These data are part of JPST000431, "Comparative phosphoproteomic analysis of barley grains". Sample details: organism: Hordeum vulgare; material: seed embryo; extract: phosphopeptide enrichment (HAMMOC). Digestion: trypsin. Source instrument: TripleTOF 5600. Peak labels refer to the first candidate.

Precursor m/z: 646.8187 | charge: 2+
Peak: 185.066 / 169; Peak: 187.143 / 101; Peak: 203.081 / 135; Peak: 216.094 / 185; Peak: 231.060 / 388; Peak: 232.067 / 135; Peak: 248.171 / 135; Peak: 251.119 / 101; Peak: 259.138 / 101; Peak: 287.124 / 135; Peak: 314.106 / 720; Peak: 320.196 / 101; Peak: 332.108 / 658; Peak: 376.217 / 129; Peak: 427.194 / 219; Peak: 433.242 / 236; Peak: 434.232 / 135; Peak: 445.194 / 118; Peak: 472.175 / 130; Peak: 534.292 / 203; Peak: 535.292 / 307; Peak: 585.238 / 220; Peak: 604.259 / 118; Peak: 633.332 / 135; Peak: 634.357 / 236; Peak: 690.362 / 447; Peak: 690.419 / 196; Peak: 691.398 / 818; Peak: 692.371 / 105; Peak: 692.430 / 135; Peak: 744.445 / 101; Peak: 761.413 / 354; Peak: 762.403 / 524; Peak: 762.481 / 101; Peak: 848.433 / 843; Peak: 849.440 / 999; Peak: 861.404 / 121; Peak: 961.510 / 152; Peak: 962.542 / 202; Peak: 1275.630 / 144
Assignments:
- 848.433: y10+
- 332.108: b3+
- 231.060: b2+
- 761.413: y9+
- 433.242: y5+
- 534.292: y6+
- 376.217: y4+
- 445.194: b4+
Best candidate: DDTLSAGVTGGATK - 99%
PTMs: none | Chemical formula: C52H89N15O23 | Intensity explained: 28% | Precursor neutral mass: 1291.623 Da | Stretches of unproven order: A6-V8, G11-K14